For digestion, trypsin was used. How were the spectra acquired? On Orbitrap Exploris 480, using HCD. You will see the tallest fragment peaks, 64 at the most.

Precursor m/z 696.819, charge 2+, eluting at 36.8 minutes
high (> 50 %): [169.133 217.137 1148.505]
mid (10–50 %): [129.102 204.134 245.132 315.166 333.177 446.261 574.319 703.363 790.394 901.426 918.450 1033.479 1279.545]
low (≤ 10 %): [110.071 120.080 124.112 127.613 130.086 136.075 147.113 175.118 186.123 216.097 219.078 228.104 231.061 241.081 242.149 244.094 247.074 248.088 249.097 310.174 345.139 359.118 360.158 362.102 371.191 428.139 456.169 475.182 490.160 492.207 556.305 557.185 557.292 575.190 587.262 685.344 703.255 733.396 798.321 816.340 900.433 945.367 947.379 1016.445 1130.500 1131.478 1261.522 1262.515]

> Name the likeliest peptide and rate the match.
1. IMDN(deam)QSEQLEGK | near certain, 99%

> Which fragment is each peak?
{"129.10": "y1-H2O", "130.09": "y1-NH3", "147.11": "y1", "186.12": "y2-H2O", "204.13": "y2", "216.10": "internal QS", "217.14": "a2", "219.08": "internal MD-CO", "231.06": "internal DN(deam)", "242.15": "internal QL", "244.09": "internal N(deam)Q", "245.13": "b2", "247.07": "internal MD", "315.17": "y3-H2O", "333.18": "y3", "345.14": "internal QSE", "359.12": "internal DN(deam)Q", "360.16": "b3", "362.10": "internal MDN(deam)", "371.19": "internal EQL", "446.26": "y4", "475.18": "b4", "490.16": "internal MDN(deam)Q", "556.31": "y5-H2O", "557.29": "y5-NH3", "574.32": "y5", "685.34": "y6-H2O", "703.36": "y6", "790.39": "y7", "900.43": "y8-H2O", "901.43": "y8-NH3", "918.45": "y8", "947.38": "b8", "1016.45": "y9-NH3", "1033.48": "y9", "1130.50": "y10-H2O", "1131.48": "y10-NH3", "1148.51": "y10", "1262.52": "y11-NH3", "1279.55": "y11"}

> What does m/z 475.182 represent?
The peak at m/z 475.182 comes from b4, that is, the first 4 residues (IMDN), charge 1+.

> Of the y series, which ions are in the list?
y1, y2, y3, y4, y5, y6, y7, y8, y9, y10 and y11.

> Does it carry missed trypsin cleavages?
Missed sites: 0.